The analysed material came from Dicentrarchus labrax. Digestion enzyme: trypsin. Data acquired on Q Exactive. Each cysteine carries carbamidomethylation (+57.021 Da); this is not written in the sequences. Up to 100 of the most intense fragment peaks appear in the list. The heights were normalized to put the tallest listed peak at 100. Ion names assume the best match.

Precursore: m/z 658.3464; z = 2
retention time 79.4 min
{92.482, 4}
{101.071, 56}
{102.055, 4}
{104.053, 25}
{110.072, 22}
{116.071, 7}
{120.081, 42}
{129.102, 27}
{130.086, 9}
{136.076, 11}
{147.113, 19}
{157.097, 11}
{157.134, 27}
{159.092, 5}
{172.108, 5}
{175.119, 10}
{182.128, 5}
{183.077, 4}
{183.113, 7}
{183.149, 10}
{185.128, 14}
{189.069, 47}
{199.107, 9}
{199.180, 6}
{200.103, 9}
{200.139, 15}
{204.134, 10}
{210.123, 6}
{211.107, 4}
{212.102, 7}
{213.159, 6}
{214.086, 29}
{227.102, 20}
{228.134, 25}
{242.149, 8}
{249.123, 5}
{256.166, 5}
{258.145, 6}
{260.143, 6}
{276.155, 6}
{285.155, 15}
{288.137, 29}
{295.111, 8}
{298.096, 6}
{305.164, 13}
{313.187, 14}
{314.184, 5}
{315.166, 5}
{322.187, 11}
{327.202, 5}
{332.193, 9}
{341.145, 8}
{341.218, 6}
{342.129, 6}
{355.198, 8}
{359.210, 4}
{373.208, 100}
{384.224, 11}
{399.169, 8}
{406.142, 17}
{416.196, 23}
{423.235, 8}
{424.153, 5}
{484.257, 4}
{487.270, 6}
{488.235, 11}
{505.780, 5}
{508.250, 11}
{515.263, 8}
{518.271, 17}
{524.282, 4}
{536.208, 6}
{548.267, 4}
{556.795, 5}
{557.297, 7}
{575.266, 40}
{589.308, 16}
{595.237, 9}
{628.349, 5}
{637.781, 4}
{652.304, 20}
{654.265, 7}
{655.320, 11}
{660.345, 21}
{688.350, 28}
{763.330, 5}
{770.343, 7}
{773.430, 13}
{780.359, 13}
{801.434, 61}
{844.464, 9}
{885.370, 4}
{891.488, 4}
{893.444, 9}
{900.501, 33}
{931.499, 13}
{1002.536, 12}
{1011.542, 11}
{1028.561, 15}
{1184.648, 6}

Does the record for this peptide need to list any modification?
None to report.

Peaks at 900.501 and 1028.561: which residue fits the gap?
For a gap of 128.060, the match is glutamine (Q), with residue mass 128.059.

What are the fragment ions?
101.071 imm Q, 102.055 imm E, 104.053 imm M, 129.102 y1-H2O, 130.086 y1-NH3, 147.113 y1, 189.069 b2, 258.145 y2-H2O, 260.143 a3, 276.155 y2, 285.155 GVQ internal, 288.137 b3, 327.202 VQV internal, 341.218 QVL internal, 342.129 DPE internal, 355.198 y3-H2O, 373.208 y3, 384.224 GVQV internal, 399.169 b4-NH3, 416.196 b4, 487.270 a5, 488.235 y4, 505.780 y9-H2O^2, 515.263 b5, 575.266 y5, 628.349 b6, 688.350 y6, 801.434 y7, 900.501 y8, 1011.542 y9-NH3, 1028.561 y9, 1184.648 y11

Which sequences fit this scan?
MGVQVLISDPEK
Match confidence: 90%